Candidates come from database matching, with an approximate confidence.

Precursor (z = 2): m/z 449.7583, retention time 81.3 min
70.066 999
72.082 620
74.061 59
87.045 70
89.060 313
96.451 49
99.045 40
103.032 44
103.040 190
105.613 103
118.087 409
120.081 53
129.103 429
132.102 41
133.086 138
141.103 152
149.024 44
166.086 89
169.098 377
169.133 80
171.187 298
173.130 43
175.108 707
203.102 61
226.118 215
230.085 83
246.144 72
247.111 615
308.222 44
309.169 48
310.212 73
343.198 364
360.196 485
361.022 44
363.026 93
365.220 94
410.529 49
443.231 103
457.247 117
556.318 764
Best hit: VM(+15.99)IPVPAGV - very strong
Mass error: +3.0 ppm
Backbone bonds with an ion: 7 of 8
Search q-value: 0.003
Species: Homo sapiens
Order not fixed by the main ion series: V1-M2
Interpreted peaks:
118.09 y1
175.11 y2
246.14 y3
343.20 y4
247.11 b2
360.20 b3
457.25 b4
556.32 b5
141.10 int PA-CO
169.10 int PA
226.12 int PAG
310.21 int IPV
365.22 int PVPA
70.07 imm P
72.08 imm V

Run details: The origin of the sample is Homo sapiens. The sample: extract: MHC class I immunoprecipitated peptides. There was no protease digestion in this experiment. The mass spectrometer used for acquisition was orbitrap.